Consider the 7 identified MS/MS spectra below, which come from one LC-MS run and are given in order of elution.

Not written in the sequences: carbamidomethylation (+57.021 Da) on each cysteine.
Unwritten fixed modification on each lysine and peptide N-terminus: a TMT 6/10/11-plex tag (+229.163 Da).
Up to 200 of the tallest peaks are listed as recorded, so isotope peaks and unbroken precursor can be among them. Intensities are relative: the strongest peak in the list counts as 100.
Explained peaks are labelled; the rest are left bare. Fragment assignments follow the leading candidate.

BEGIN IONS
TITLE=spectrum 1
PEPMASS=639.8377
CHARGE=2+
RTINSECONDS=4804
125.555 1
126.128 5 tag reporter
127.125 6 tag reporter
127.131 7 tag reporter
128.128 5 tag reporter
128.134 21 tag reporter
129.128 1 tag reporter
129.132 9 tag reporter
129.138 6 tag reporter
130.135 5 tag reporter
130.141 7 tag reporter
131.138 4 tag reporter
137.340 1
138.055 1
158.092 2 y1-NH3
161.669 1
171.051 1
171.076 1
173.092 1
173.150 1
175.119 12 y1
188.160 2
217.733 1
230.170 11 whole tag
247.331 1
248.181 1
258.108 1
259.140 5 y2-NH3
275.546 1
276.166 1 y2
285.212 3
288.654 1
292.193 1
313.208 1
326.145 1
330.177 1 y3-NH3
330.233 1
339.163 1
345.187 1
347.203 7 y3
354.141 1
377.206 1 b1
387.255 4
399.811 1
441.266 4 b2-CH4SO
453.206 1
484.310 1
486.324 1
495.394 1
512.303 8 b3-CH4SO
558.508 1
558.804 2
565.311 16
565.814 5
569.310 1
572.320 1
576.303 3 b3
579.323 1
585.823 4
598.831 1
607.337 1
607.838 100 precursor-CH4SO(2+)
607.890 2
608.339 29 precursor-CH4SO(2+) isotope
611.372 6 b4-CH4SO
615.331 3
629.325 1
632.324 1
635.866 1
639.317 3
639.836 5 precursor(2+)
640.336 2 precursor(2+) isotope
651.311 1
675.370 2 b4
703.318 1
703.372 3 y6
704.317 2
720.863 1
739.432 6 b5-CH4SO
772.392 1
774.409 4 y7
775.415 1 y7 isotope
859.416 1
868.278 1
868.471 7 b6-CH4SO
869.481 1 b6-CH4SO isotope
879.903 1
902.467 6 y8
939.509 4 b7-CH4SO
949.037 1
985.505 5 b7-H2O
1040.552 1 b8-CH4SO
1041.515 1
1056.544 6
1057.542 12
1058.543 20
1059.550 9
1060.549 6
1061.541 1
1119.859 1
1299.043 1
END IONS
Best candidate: M[Oxidation]QAVQEATR
Est. probability: 0.99
Modifications: oxidation on M1 | Precursor error: +0.6 ppm | Intensity explained: 69% | Bond coverage: 7 of 8 | Taxon: Homo sapiens

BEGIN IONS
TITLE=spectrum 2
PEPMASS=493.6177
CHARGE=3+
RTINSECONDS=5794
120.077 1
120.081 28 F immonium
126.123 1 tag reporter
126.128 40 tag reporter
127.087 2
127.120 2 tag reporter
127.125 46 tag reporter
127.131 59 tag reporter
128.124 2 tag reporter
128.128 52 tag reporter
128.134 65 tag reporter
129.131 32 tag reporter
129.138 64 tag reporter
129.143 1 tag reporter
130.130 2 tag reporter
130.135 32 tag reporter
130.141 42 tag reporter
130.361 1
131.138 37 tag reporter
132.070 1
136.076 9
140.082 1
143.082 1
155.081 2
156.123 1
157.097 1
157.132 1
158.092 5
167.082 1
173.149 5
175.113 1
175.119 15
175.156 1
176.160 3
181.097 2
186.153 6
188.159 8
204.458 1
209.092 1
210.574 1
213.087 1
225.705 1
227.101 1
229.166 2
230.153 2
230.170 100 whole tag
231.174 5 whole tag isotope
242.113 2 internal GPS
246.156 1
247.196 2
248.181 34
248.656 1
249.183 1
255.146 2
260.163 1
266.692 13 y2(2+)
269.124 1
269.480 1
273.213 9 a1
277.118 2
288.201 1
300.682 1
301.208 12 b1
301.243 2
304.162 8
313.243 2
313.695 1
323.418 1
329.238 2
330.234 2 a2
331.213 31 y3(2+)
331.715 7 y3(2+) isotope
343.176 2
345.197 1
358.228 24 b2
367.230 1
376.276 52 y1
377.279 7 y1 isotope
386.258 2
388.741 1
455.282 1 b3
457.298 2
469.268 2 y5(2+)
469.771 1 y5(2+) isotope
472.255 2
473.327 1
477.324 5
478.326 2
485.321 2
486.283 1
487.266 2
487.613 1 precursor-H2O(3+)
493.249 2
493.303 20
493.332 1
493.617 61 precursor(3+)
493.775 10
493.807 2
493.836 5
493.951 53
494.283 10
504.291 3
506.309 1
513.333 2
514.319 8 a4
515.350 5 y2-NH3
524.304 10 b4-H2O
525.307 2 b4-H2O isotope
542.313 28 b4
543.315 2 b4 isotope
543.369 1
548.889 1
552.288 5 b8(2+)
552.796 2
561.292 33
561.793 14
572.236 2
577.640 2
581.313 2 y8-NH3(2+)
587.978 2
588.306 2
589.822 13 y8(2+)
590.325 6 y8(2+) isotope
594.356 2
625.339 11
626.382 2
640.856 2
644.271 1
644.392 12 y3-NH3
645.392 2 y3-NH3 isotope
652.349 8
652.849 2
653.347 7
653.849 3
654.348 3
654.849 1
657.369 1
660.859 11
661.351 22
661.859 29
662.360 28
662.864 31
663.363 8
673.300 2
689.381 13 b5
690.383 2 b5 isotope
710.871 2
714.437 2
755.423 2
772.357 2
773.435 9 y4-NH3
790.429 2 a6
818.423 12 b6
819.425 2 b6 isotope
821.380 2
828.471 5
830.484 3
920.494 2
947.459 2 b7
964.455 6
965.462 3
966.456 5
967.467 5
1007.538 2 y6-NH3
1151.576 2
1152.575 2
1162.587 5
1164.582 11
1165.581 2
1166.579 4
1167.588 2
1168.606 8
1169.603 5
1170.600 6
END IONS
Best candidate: AGPSFEERK
Est. probability: 0.99
Modifications: only the fixed ones | Precursor error: +1.2 ppm | Intensity explained: 62% | Bond coverage: 8 of 8 | Taxon: Homo sapiens

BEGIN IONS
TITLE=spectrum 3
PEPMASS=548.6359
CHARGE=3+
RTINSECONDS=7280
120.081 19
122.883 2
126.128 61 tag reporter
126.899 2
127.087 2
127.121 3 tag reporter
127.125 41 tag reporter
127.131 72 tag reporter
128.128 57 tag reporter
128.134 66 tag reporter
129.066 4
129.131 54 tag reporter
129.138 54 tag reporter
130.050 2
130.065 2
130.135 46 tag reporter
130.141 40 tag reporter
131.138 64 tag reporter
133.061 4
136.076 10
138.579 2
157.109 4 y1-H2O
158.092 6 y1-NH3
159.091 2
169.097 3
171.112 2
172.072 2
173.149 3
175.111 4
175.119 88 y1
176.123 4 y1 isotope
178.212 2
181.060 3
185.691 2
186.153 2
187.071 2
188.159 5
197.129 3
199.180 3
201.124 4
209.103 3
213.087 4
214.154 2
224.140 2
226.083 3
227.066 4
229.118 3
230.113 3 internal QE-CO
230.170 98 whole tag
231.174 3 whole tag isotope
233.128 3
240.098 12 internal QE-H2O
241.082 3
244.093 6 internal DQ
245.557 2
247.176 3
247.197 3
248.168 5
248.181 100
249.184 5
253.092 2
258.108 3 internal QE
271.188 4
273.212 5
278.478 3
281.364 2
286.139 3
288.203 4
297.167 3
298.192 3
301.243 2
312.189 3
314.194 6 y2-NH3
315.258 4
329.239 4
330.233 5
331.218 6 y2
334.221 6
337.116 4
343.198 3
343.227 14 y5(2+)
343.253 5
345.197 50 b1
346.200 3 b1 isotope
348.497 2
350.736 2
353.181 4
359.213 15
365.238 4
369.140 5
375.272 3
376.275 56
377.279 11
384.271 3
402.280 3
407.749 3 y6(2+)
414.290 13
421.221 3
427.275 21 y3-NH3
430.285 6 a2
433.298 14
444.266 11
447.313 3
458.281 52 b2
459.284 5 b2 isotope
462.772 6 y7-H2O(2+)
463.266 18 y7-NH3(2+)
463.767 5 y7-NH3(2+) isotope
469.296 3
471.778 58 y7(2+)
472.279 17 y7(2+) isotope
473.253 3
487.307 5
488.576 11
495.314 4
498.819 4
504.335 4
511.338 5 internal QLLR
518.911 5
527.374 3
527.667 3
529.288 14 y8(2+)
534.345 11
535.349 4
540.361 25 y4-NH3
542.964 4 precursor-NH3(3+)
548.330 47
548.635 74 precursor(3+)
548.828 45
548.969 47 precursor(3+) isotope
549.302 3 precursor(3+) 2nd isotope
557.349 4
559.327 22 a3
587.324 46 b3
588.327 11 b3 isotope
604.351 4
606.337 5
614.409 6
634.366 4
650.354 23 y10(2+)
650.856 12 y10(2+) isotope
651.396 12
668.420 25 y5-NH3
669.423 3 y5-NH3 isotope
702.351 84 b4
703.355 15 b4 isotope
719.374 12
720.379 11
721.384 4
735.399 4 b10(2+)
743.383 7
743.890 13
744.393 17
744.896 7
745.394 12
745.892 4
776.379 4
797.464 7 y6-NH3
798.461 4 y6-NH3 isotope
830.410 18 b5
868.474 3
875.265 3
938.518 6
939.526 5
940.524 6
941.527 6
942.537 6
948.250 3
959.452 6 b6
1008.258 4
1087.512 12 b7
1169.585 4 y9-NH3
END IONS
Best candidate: DLEDQEQLLRR
Est. probability: 0.99
Modifications: only the fixed ones | Precursor error: +1.1 ppm | Intensity explained: 66% | Bond coverage: 9 of 10 | Taxon: Homo sapiens

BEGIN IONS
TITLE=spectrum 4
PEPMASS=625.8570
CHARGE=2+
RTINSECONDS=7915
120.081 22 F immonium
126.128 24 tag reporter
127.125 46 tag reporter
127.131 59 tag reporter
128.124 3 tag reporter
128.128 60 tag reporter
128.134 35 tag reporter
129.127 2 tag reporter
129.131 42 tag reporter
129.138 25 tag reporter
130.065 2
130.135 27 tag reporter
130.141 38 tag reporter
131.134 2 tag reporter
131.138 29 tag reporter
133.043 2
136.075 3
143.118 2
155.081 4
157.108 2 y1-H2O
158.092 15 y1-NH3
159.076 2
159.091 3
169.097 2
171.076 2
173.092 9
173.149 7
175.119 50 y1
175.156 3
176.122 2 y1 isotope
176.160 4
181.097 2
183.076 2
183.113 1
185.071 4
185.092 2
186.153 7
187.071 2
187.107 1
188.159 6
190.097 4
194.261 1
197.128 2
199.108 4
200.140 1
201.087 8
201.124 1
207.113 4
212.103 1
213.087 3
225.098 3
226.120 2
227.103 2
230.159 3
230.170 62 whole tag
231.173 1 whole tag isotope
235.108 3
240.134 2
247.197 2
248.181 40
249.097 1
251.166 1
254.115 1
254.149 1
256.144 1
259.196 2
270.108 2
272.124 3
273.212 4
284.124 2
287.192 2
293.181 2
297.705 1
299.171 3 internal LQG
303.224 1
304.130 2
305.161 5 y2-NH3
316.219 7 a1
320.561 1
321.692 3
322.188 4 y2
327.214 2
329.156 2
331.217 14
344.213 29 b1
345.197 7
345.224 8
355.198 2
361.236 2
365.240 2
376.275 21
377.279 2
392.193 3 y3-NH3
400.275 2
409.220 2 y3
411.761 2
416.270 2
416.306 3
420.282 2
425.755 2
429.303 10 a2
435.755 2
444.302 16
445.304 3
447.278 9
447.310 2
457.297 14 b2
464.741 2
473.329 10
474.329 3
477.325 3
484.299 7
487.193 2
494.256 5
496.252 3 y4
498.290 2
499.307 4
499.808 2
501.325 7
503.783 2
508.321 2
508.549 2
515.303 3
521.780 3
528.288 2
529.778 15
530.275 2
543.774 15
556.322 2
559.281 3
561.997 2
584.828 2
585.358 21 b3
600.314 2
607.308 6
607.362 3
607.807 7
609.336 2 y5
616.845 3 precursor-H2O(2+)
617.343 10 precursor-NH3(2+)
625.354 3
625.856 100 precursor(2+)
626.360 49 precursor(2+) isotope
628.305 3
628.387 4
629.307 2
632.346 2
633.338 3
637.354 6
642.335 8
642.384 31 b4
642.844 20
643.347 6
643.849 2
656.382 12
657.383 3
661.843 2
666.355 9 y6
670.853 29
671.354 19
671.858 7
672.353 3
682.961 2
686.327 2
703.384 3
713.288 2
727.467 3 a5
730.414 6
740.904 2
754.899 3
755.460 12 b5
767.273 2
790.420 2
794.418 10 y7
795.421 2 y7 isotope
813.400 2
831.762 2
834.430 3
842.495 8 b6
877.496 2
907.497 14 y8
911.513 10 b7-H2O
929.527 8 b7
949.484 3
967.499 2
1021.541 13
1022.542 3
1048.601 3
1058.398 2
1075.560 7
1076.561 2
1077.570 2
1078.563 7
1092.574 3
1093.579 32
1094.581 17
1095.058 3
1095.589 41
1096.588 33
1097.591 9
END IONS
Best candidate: NLQGISSFR
Est. probability: 0.99
Modifications: only the fixed ones | Precursor error: +1.0 ppm | Intensity explained: 55% | Bond coverage: 8 of 8 | Taxon: Homo sapiens

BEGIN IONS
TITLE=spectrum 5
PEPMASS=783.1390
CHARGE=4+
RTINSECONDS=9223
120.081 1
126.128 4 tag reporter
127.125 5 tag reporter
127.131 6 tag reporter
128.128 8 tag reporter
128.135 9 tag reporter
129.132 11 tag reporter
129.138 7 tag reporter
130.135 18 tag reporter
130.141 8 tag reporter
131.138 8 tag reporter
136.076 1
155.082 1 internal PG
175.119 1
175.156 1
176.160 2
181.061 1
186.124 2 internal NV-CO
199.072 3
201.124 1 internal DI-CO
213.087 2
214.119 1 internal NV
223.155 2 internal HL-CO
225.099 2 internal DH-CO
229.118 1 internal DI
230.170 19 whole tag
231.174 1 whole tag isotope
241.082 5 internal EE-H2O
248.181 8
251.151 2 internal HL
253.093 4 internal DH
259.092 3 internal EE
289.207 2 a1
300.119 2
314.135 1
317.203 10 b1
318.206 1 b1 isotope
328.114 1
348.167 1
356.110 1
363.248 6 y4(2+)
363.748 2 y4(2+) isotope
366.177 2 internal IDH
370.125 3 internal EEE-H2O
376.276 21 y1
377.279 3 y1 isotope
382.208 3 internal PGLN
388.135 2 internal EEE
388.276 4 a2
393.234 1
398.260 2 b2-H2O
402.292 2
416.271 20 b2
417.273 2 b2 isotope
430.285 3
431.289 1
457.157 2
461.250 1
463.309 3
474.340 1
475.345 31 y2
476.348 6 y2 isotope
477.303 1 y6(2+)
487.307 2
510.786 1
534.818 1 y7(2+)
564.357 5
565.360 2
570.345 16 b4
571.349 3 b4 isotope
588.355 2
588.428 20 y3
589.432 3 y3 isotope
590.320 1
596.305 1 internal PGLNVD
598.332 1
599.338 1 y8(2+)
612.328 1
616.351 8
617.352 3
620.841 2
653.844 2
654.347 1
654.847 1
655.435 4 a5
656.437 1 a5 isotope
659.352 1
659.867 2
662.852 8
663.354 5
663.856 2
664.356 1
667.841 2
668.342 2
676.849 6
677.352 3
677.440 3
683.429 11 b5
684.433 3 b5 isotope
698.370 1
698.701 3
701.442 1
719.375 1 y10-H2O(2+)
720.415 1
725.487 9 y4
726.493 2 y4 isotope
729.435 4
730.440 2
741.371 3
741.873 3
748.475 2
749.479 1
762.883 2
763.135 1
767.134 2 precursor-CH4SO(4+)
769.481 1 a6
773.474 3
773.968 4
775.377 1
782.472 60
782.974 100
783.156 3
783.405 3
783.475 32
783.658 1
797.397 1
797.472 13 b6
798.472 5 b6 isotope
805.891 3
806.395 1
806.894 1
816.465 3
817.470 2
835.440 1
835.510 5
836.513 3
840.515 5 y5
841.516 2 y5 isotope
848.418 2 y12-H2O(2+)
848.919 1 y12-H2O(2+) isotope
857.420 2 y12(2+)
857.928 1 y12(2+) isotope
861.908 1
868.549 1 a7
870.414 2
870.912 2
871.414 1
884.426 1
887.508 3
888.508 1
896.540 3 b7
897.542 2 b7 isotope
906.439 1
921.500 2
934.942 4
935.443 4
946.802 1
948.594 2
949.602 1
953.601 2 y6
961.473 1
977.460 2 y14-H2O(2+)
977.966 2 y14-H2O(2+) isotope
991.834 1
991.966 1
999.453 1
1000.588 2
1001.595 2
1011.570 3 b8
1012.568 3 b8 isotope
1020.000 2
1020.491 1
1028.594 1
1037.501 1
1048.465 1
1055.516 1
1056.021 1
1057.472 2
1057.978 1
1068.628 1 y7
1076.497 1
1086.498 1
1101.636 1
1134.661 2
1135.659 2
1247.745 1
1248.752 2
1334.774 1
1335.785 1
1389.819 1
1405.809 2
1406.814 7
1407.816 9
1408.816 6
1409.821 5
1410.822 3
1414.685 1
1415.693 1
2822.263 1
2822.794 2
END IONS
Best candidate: SVPGLNVDM[Oxidation]EEEEEEEDIDHLVK
Est. probability: 0.90
Modifications: oxidation on M9 | Precursor error: +5.0 ppm | Intensity explained: 46% | Bond coverage: 16 of 22 | Taxon: Homo sapiens
Probable second peptide in the scan: SLGEISALTSK (2+), giving 430.285 = b2, 463.309 = y2, 487.307 = b3, 564.357 = y3, 616.351 = b4, 677.440 = y4, 729.435 = b5, 748.475 = y5, 816.465 = b6, 835.510 = y6, 887.508 = b7, 948.594 = y7, 1000.588 = b8, 1101.636 = b9, 1134.661 = y9, 1247.745 = y10

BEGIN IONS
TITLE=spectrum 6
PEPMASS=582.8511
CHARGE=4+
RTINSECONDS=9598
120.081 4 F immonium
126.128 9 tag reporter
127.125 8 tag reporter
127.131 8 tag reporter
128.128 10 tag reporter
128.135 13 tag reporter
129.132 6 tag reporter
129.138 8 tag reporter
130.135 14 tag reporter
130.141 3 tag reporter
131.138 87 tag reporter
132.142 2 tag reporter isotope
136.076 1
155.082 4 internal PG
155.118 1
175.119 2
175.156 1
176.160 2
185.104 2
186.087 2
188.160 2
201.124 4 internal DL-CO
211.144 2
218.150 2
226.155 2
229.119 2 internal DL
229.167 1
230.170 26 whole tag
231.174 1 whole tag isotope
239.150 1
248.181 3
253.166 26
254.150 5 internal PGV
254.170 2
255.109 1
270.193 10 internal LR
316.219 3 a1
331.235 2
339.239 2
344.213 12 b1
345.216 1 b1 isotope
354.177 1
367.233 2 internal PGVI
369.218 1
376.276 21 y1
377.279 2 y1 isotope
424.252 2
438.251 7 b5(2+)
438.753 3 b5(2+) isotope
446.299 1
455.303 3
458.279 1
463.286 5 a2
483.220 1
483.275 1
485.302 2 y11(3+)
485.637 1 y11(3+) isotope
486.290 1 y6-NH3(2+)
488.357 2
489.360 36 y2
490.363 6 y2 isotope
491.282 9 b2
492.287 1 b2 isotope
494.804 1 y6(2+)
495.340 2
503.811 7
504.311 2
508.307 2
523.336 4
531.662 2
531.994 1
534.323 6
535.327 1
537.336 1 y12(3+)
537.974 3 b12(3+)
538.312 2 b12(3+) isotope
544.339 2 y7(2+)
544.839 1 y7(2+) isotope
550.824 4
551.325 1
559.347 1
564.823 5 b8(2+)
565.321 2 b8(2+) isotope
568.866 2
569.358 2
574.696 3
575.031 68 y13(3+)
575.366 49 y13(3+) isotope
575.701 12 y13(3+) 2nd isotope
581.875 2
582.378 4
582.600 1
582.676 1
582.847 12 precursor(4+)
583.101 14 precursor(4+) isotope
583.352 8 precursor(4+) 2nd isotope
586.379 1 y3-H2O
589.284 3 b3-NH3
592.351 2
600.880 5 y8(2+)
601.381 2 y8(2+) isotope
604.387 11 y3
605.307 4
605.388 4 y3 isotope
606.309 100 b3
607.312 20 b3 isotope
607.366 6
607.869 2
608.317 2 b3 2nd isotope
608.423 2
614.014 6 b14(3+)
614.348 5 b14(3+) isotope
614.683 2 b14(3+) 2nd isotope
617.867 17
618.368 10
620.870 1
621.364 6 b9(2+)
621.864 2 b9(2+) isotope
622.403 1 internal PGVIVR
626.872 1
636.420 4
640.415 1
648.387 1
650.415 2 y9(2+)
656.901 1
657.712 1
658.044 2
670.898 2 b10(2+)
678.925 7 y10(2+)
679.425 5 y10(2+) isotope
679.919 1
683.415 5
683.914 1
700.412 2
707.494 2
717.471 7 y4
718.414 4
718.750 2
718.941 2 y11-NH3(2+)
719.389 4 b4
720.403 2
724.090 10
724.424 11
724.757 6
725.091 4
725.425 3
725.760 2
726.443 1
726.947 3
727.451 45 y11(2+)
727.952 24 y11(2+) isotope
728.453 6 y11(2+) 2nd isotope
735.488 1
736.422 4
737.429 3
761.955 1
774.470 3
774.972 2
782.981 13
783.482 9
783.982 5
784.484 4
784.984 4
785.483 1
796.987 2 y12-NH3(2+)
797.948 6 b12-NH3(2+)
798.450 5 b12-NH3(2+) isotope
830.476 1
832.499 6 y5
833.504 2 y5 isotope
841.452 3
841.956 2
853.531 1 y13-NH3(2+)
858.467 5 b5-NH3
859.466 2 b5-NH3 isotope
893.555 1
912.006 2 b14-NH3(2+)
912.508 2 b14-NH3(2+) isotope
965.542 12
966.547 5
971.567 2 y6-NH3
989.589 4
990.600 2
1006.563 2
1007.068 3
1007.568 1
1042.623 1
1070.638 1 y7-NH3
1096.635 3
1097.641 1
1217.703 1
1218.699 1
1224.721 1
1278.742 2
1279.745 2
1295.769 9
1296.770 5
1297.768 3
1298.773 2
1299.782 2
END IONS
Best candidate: NFDLRPGVIVRDLDLK
Est. probability: 0.99
Modifications: only the fixed ones | Precursor error: +0.9 ppm | Intensity explained: 70% | Bond coverage: 15 of 15

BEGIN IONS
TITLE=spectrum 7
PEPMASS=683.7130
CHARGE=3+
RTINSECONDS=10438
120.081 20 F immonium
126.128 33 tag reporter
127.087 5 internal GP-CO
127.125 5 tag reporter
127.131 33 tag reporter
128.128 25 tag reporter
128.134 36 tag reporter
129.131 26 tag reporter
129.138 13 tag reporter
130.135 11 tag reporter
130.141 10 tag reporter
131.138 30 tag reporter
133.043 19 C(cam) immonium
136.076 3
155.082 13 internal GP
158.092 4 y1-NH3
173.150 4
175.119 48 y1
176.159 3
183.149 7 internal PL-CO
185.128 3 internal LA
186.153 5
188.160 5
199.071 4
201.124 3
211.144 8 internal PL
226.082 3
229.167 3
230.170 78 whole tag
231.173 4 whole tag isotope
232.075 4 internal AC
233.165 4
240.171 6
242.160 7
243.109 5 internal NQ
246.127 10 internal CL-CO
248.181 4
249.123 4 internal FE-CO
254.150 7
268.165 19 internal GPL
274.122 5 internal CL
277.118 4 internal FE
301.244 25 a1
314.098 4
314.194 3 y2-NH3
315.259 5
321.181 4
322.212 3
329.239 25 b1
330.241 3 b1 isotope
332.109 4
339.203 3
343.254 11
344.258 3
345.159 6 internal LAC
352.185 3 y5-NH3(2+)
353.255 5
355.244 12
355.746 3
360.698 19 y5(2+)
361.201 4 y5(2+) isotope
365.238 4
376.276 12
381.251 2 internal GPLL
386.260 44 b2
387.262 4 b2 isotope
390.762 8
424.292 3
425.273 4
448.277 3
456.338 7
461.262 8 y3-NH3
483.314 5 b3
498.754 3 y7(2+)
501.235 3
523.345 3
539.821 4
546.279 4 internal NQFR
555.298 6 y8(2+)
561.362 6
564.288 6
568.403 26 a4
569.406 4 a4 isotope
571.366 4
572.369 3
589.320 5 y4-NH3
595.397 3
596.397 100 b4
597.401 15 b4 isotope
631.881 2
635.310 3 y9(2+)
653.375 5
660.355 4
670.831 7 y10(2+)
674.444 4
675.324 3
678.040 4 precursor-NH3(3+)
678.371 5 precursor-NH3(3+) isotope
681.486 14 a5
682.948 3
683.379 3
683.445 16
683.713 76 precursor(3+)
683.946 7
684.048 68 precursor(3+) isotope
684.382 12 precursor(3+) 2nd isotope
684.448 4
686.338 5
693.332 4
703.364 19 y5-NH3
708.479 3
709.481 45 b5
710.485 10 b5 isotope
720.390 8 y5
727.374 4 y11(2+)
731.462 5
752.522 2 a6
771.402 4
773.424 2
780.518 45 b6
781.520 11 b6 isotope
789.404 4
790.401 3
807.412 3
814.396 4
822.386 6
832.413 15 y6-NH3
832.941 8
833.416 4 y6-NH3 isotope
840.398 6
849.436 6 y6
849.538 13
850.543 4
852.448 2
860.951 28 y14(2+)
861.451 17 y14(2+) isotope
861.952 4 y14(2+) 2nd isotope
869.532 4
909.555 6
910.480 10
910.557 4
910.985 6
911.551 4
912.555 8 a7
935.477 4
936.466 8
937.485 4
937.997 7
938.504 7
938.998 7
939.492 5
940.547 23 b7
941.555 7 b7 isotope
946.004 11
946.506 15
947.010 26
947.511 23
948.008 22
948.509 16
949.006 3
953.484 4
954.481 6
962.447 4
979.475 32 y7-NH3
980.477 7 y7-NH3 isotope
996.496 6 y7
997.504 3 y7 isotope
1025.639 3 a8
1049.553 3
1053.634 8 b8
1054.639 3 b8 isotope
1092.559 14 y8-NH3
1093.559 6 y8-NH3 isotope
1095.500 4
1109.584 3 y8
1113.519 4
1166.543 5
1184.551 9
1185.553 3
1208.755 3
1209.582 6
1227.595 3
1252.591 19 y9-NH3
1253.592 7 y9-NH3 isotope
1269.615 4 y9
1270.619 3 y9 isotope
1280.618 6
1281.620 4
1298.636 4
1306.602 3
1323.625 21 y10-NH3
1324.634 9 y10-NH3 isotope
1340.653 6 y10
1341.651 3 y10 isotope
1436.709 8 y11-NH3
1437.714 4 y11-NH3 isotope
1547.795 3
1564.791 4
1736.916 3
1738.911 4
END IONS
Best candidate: VGPLLACLFENQFRR
Est. probability: 0.99
Modifications: only the fixed ones | Precursor error: -1.0 ppm | Intensity explained: 70% | Bond coverage: 11 of 14 | Taxon: Homo sapiens

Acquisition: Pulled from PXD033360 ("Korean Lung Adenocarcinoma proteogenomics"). Taxon: Homo sapiens. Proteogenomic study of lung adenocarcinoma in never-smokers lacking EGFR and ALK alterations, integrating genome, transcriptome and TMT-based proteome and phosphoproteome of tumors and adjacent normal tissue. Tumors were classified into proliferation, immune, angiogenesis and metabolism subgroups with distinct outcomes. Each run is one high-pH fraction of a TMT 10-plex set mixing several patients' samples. Cryo-pulverized tissue lysed in 8 M urea, reduced, alkylated, LysC/trypsin digested, TMT 10-plex labelled, high-pH reversed-phase fractionated (24 fractions), nanoLC C18 50 cm, 180 min gradient, Q Exactive DDA HCD. Recorded for this sample: material: lung tissue; clinical group: never-smoker lung adenocarcinoma without EGFR or ALK alteration; extract: tryptic peptides, high-pH reversed-phase fraction, global proteome; fraction: 13. Enzyme used for proteolysis: trypsin. Spectra were acquired by HCD fragmentation; the instrument was Q Exactive.